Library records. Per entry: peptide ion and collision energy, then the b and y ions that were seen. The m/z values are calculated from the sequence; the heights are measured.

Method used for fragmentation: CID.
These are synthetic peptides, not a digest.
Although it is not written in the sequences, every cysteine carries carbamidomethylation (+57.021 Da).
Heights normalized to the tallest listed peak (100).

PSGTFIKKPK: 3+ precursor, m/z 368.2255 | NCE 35
147.11: 4 "y1+"
185.09: 11 "b2+"
242.11: 8 "b3+"
244.17: 10 "y2+"
250.68: 2 "y4++"
307.22: 5 "y5++"
343.16: 7 "b4+"
372.26: 5 "y3+"
380.76: 5 "y6++"
430.26: 17 "b8++"
431.28: 6 "y7++"
459.79: 54 "y8++"
478.78: 14 "b9++"
490.23: 21 "b5+"
500.36: 22 "y4+"
503.31: 100 "y9++"
603.31: 6 "b6+"
613.44: 3 "y5+"
731.41: 3 "b7+"
859.50: 6 "b8+"

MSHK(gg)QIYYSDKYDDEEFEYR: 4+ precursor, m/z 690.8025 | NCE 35
219.08: 2 "b2+"
280.48: 1 "b6+++"
299.64: 7 "b4++"
307.65: 14 "y4++"
334.83: 1 "b7+++"
338.18: 48 "y2+"
356.14: 5 "b3+"
363.67: 10 "b5++"
372.17: 2 "y5++"
389.19: 2 "b8+++"
420.21: 48 "b6++"
436.69: 4 "y6++"
456.54: 1 "b10+++"
465.20: 5 "y10+++"
467.22: 40 "y3+"
494.21: 7 "y7++"
499.24: 1 "b11+++"
501.74: 100 "b7++"
551.72: 2 "y8++"
553.59: 2 "b12+++"
583.28: 34 "b8++"
586.91: 4 "y13+++"
591.93: 6 "b13+++"
598.28: 5 "b4+"
614.29: 94 "y4+"
626.79: 10 "b9++"
630.28: 9 "b14+++"
633.25: 4 "y9++"
641.26: 12 "y14+++"
673.29: 36 "b15+++"
678.96: 2 "y15+++"
697.30: 5 "y10++"
716.31: 44 "b16+++"
721.64: 2 "y16+++"
726.34: 16 "b5+"
743.34: 36 "y5+"
748.35: 4 "b11++"
754.81: 20 "y11++"
765.33: 22 "b17+++"
798.33: 58 "y12++"
802.36: 19 "y17+++"
808.34: 11 "b18+++"
829.89: 6 "b12++"
839.42: 22 "b6+"
848.04: 18 "y18+++"
862.70: 3 "b19+++"
872.38: 17 "y6+"
877.05: 18 "y19+++"
879.86: 76 "y13++"
887.40: 13 "b13++"
944.91: 10 "b14++"
961.39: 48 "y14++"
987.41: 6 "y7+"
1002.48: 7 "b7+"
1009.43: 63 "b15++"
1017.93: 21 "y15++"
1073.95: 74 "b16++"
1102.43: 3 "y8+"
1147.49: 6 "b17++"
1165.55: 2 "b8+"
1265.50: 3 "y9+"

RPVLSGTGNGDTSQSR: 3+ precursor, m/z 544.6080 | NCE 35
262.15: 20 "y2+"
289.65: 5 "y5++"
347.16: 10 "y6++"
356.21: 10 "b7++"
375.67: 20 "y7++"
384.72: 10 "b8++"
390.21: 20 "y3+"
432.69: 20 "y8++"
441.74: 45 "b9++"
461.20: 25 "y9++"
466.31: 10 "b4+"
470.25: 25 "b10++"
477.24: 50 "y4+"
527.77: 50 "b11++"
553.35: 5 "b5+"
578.29: 100 "y5+"
610.37: 10 "b6+"
621.81: 10 "b13++"
685.84: 25 "b14++"
693.32: 25 "y6+"
711.41: 20 "b7+"
729.35: 10 "b15++"
750.34: 30 "y7+"
768.44: 15 "b8+"
864.38: 10 "y8+"
882.48: 10 "b9+"
921.40: 10 "y9+"

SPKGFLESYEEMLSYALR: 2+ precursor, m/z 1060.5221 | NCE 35
517.28: 3 "b5+"
522.30: 3 "y4+"
609.34: 8 "y5+"
630.36: 6 "b6+"
637.81: 1 "y10++"
722.42: 6 "y6+"
759.40: 11 "b7+"
846.44: 4 "b8+"
853.46: 9 "y7+"
968.48: 100 "y16++"
982.50: 11 "y8+"
1009.50: 6 "b9+"
1017.01: 4 "y17++"
1111.55: 13 "y9+"
1138.54: 4 "b10+"
1267.58: 4 "b11+"
1274.61: 13 "y10+"
1361.64: 32 "y11+"
1398.62: 4 "b12+"
1490.68: 21 "y12+"
1511.71: 7 "b13+"
1598.74: 3 "b14+"
1603.77: 14 "y13+"
1750.84: 5 "y14+"
1761.80: 2 "b15+"
1807.86: 15 "y15+"
1935.95: 1 "y16+"
1945.93: 2 "b17+"

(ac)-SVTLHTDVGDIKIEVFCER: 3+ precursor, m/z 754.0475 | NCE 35
330.17: 5 "b3+"
355.67: 3 "y5++"
443.25: 2 "b4+"
464.19: 7 "y3+"
476.74: 2 "b9++"
540.78: 23 "y8++"
580.31: 9 "b5+"
590.80: 1 "b11++"
597.32: 91 "y9++"
611.26: 31 "y4+"
654.83: 3 "y10++"
681.36: 12 "b6+"
683.35: 7 "y11++"
710.33: 34 "y5+"
711.39: 32 "b13++"
732.88: 59 "y12++"
775.91: 6 "b14++"
790.39: 13 "y13++"
796.38: 20 "b7+"
825.44: 2 "b15++"
839.37: 71 "y6+"
840.92: 49 "y14++"
895.45: 13 "b8+"
898.98: 1 "b16++"
909.45: 100 "y15++"
952.46: 78 "y7+"
965.99: 25 "y16++"
1016.51: 18 "y17++"
1043.51: 1 "b18++"
1066.05: 2 "y18++"
1067.50: 60 "b10+"
1080.55: 10 "y8+"
1180.58: 33 "b11+"
1193.63: 4 "y9+"
1308.66: 5 "y10+"
1365.68: 1 "y11+"

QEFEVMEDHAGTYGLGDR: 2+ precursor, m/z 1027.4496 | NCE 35
517.27: 42 "y5+"
534.22: 4 "b4+"
680.34: 21 "y6+"
711.31: 17 "y13++"
760.84: 38 "y14++"
764.33: 4 "b6+"
781.38: 17 "y7+"
797.83: 4 "b14++"
825.36: 12 "y15++"
838.41: 67 "y8+"
882.88: 12 "b16++"
893.37: 4 "b7+"
898.90: 46 "y16++"
909.44: 54 "y9+"
963.42: 21 "y17++"
1008.40: 8 "b8+"
1046.50: 100 "y10+"
1145.46: 12 "b9+"
1161.53: 50 "y11+"
1216.49: 21 "b10+"
1273.52: 8 "b11+"
1290.57: 46 "y12+"
1374.56: 8 "b12+"
1421.61: 50 "y13+"
1520.68: 33 "y14+"
1537.63: 4 "b13+"
1707.73: 8 "b15+"
1879.78: 8 "b17+"

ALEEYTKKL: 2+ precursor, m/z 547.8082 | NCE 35
185.13: 36 "b2+"
245.17: 5 "y4++"
260.20: 26 "y2+"
314.17: 14 "b3+"
326.71: 2 "y5++"
388.29: 17 "y3+"
391.23: 7 "y6++"
418.21: 12 "b7++"
443.21: 19 "b4+"
455.75: 76 "y7++"
482.26: 24 "b8++"
489.34: 43 "y4+"
512.29: 50 "y8++"
606.28: 17 "b5+"
652.40: 64 "y5+"
707.32: 40 "b6+"
781.45: 64 "y6+"
835.42: 21 "b7+"
910.49: 100 "y7+"
963.51: 21 "b8+"

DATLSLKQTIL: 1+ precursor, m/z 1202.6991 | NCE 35
488.24: 3 "b5+"
601.32: 7 "b6+"
602.39: 11 "y5+"
715.47: 3 "y6+"
729.41: 7 "b7+"
802.50: 6 "y7+"
857.47: 47 "b8+"
915.59: 3 "y8+"
958.52: 34 "b9+"
1016.64: 5 "y9+"
1071.60: 100 "b10+"
1087.67: 52 "y10+"

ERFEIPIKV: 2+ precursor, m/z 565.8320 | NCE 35
246.18: 19 "y2+"
286.15: 3 "b2+"
359.27: 1 "y3+"
386.70: 13 "b6++"
433.22: 6 "b3+"
443.25: 1 "b7++"
456.32: 20 "y4+"
501.31: 19 "y8++"
507.29: 5 "b8++"
569.40: 3 "y5+"
675.35: 54 "b5+"
772.40: 2 "b6+"
845.51: 2 "y7+"
885.48: 100 "b7+"
1013.58: 3 "b8+"

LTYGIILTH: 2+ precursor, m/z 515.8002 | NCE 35
156.08: 13 "y1+"
215.14: 28 "b2+"
257.12: 7 "y2+"
370.21: 18 "y3+"
378.20: 3 "b3+"
408.73: 33 "y7++"
435.22: 11 "b4+"
459.26: 6 "y8++"
483.29: 53 "y4+"
548.31: 17 "b5+"
596.38: 14 "y5+"
653.40: 36 "y6+"
661.39: 8 "b6+"
774.48: 4 "b7+"
816.46: 100 "y7+"
875.52: 14 "b8+"
917.51: 4 "y8+"

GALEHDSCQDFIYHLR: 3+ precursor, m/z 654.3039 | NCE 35
213.13: 2 "y3++"
242.15: 2 "b3+"
254.63: 1 "b5++"
288.20: 8 "y2+"
294.67: 8 "y4++"
312.14: 4 "b6++"
351.21: 6 "y5++"
355.66: 1 "b7++"
371.19: 5 "b4+"
425.26: 35 "y3+"
435.67: 3 "b8++"
482.26: 4 "y7++"
499.70: 3 "b9++"
508.25: 6 "b5+"
546.29: 18 "y8++"
557.22: 30 "b10++"
588.33: 100 "y4+"
623.28: 19 "b6+"
626.30: 14 "y9++"
630.75: 19 "b11++"
669.82: 11 "y10++"
687.29: 4 "b12++"
701.41: 38 "y5+"
710.31: 6 "b7+"
727.33: 22 "y11++"
768.82: 8 "b13++"
795.86: 50 "y12++"
837.35: 27 "b14++"
848.48: 20 "y6+"
860.38: 20 "y13++"
870.34: 6 "b8+"
893.90: 24 "b15++"
916.92: 8 "y14++"
963.50: 14 "y7+"
998.40: 3 "b9+"
1091.56: 3 "y8+"
1113.43: 16 "b10+"
1260.49: 9 "b11+"
1373.58: 3 "b12+"
1536.64: 2 "b13+"

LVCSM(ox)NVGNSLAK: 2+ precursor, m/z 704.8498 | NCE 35
213.16: 1 "b2+"
218.15: 3 "y2+"
331.23: 5 "y3+"
373.19: 8 "b3+"
418.27: 8 "y4+"
532.31: 6 "y5+"
589.33: 59 "y6+"
598.77: 100 "y11++"
607.26: 3 "b5+"
648.31: 8 "y12++"
688.40: 10 "y7+"
721.30: 3 "b6+"
802.44: 16 "y8+"
820.37: 15 "b7+"
877.39: 2 "b8+"
949.48: 9 "y9+"
991.43: 4 "b9+"
1036.51: 26 "y10+"
1078.47: 3 "b10+"
1191.55: 4 "b11+"
1196.54: 18 "y11+"
1262.59: 6 "b12+"